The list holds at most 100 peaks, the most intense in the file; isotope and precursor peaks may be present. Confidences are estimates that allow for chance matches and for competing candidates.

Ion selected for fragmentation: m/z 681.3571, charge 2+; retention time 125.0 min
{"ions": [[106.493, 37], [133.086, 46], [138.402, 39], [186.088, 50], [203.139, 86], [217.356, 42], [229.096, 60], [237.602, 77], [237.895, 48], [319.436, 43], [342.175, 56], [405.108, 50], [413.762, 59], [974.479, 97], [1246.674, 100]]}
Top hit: [Carbamyl]-GQLKEFLDANLA
Probability: 35%
Competing matches: something unlisted 65%
Observed mass: 1360.700 Da
Labelled peaks: y_2 = 203.139, b_2 = 229.096, b_3 = 342.175, b_8 = 974.479

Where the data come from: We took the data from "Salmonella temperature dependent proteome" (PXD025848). This one is from Salmonella enterica subsp. enterica serovar Typhimurium str. 14028S. Sample conditions: strain: 14028s (NCTC 12023); genotype: wild type; material: whole cell lysate; treatment: growth temperature 20 °C; medium: LB medium. Digestion protease: trypsin. MS used: Q Exactive.